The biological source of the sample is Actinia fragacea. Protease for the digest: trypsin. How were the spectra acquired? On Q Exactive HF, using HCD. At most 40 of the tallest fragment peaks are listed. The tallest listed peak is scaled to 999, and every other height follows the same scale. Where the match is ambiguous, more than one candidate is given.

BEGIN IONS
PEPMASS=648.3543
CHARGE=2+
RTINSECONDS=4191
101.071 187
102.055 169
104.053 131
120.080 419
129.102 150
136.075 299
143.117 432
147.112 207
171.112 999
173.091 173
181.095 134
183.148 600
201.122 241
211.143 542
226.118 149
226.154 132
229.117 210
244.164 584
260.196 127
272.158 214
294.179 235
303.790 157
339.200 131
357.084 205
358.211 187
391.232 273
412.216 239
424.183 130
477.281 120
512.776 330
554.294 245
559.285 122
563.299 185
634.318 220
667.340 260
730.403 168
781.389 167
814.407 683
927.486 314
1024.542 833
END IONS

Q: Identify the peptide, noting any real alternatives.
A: VATPLFFEFPK (confidence 99%)

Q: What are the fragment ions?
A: {"102.06": "imm. E", "120.08": "imm. F", "129.10": "y1-H2O", "143.12": "a2", "147.11": "y1", "171.11": "b2", "173.09": "internal AT", "183.15": "internal PL-CO", "211.14": "internal PL", "226.15": "y2-H2O", "244.16": "y2", "272.16": "b3", "358.21": "internal PLF", "391.23": "y3", "424.18": "internal FFE", "512.78": "y8++", "554.29": "y9-H2O++", "563.30": "y9++", "634.32": "internal PLFFE", "667.34": "y5", "781.39": "internal PLFFEF", "814.41": "y6", "927.49": "y7", "1024.54": "y8"}

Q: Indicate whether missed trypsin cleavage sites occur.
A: Count: 0.